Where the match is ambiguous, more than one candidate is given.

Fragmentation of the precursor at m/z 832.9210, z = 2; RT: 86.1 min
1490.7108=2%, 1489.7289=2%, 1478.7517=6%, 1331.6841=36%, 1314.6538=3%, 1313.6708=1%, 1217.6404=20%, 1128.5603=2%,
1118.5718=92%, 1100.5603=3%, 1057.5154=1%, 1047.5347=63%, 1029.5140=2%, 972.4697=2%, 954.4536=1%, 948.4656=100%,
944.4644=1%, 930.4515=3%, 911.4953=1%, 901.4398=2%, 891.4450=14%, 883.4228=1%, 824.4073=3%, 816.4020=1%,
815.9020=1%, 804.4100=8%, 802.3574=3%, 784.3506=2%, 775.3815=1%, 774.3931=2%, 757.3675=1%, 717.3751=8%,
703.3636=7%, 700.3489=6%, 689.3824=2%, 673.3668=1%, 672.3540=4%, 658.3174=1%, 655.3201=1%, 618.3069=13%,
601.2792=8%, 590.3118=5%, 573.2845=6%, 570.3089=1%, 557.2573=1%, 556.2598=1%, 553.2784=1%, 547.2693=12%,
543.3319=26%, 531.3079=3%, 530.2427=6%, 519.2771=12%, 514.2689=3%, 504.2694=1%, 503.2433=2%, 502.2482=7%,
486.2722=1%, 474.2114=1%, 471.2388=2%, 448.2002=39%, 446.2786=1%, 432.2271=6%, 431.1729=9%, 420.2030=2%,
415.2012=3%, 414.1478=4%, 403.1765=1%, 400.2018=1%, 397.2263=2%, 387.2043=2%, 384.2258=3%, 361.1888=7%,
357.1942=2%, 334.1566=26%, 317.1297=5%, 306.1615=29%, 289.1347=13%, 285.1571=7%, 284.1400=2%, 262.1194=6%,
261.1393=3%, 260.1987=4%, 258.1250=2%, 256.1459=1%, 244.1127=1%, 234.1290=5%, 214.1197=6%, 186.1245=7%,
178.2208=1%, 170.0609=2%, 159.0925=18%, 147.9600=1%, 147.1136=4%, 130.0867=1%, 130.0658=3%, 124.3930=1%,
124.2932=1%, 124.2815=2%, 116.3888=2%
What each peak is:
130.0867,y1-NH3
147.1136,y1
159.0925,imm. W
186.1245,NV-CO internal
214.1197,NV internal
256.1459,PW-CO internal
260.1987,y2
262.1194,FN internal
284.1400,PW internal
285.1571,NVA internal
306.1615,a2
334.1566,b2
361.1888,FNV internal
384.2258,NVAV internal
397.2263,PWL internal
420.2030,a3
431.1729,b3-NH3
432.2271,FNVA internal
446.2786,y3
448.2002,b3
519.2771,a4
530.2427,b4-NH3
543.3319,y4
547.2693,b4
557.2573,C[Carbamidomethyl]PWL internal
590.3118,a5
601.2792,b5-NH3
618.3069,b5
689.3824,a6
700.3489,b6-NH3
703.3636,y5
717.3751,b6
757.3675,b7-NH3
774.3931,b7
804.4100,y6
824.4073,parent-NH3(2+)
891.4450,y7
930.4515,y8-H2O
944.4644,b9-H2O
948.4656,y8
1047.5347,y9
1100.5603,y10-H2O
1118.5718,y10
1217.6404,y11
1313.6708,y12-H2O
1314.6538,y12-NH3
1331.6841,y12
1478.7517,y13
Peptide: WFNVAVGSTC[Carbamidomethyl]PWLK (prob. 99%)
Chemical formula: C79H113N19O19S
Calculated mass: 1663.8181 Da
Mass error: +5.6 ppm
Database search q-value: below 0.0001
Neutral mass: 1663.827 Da
Residues the ladder does not order: none

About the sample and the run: The peptides come from proteins digested with trypsin. The spectra come from Orbitrap Fusion Lumos, and fragmentation was by HCD.